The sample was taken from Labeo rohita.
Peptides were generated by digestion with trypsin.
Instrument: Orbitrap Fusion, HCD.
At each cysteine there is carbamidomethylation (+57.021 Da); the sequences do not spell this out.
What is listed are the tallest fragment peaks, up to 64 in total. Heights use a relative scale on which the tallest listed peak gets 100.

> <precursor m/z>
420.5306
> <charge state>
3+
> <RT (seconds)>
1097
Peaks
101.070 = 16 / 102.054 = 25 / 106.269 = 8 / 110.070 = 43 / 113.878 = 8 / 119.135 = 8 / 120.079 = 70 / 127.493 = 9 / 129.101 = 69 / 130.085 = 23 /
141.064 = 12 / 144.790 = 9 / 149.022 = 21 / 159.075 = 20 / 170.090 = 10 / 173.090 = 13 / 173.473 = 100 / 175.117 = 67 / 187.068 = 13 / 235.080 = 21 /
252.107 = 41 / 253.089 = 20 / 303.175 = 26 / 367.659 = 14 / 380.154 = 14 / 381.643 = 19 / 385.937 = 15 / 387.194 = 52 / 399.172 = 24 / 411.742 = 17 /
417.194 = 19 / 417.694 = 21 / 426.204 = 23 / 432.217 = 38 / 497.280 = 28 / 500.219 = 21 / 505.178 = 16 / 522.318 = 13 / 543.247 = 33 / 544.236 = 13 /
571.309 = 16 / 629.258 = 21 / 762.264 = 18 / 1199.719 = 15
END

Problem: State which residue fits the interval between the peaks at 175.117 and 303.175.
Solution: Spacing 128.058 -> glutamine (Q), residue mass 128.059.

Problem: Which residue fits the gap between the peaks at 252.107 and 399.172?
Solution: Observed 147.065, residue mass 147.068, matched to phenylalanine (F).

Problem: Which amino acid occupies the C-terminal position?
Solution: R = arginine.

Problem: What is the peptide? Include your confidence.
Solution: NHFTEAQEQR - 99%

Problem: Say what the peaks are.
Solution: 175.117 [y_1], 303.175 [y_2], 432.217 [y_3], 252.107 [b_2], 399.172 [b_3], 500.219 [b_4], 629.258 [b_5], 543.247 [y_4-NH3], 235.080 [b_2-NH3], 101.070 [Imm-Q], 102.054 [Imm-E], 110.070 [Imm-H], 120.079 [Imm-F]

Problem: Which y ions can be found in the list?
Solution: y1, y2 and y3.

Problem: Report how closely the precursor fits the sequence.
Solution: The error is +0.7 ppm, given a calculated m/z of 420.5303.

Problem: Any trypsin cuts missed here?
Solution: Count: 0.

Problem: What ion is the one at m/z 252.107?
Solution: The ion at m/z 252.107 is b_2, corresponding to the first 2 residues (NH), charge 1+.